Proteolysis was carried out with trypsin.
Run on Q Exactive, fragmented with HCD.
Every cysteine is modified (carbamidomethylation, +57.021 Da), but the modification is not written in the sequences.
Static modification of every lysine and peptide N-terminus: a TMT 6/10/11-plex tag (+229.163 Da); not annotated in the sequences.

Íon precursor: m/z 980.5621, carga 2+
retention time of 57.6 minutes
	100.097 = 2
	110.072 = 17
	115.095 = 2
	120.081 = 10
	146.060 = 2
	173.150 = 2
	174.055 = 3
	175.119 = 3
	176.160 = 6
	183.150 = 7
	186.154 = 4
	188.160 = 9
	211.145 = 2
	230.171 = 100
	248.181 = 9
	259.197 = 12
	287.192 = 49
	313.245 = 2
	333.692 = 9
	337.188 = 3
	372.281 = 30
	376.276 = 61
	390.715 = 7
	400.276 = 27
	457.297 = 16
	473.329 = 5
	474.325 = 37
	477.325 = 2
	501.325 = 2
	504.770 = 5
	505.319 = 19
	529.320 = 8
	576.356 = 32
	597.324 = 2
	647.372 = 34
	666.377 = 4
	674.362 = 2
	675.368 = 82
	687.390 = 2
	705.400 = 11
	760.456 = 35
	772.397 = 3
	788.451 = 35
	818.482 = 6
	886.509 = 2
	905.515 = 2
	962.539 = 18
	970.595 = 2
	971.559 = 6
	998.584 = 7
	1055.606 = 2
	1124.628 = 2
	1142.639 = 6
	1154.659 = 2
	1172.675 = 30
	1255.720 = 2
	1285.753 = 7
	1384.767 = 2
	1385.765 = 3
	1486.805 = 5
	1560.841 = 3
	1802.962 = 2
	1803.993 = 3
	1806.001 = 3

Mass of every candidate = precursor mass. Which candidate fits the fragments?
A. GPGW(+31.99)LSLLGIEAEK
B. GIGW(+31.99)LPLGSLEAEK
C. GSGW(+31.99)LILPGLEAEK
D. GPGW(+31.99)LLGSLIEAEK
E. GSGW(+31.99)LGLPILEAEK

Option B.

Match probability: 90%
Explained peaks: 183.150 -> LP-CO internal, 211.145 -> LP internal, 230.171 -> whole tag, 259.197 -> a1, 287.192 -> b1, 372.281 -> a2, 376.276 -> y1, 400.276 -> b2, 457.297 -> b3, 505.319 -> y2, 576.356 -> y3, 597.324 -> PLGSLE internal, 647.372 -> a4, 675.368 -> b4, 687.390 -> y4-H2O, 705.400 -> y4, 760.456 -> a5, 788.451 -> b5, 818.482 -> y5, 905.515 -> y6, 962.539 -> y7, 970.595 -> a7, 971.559 -> prec-H2O++, 998.584 -> b7, 1055.606 -> b8, 1124.628 -> b9-H2O, 1142.639 -> b9, 1154.659 -> y9-H2O, 1172.675 -> y9, 1255.720 -> b10, 1285.753 -> y10, 1384.767 -> b11, 1385.765 -> b11 13C, 1486.805 -> y11-NH3, 1560.841 -> y12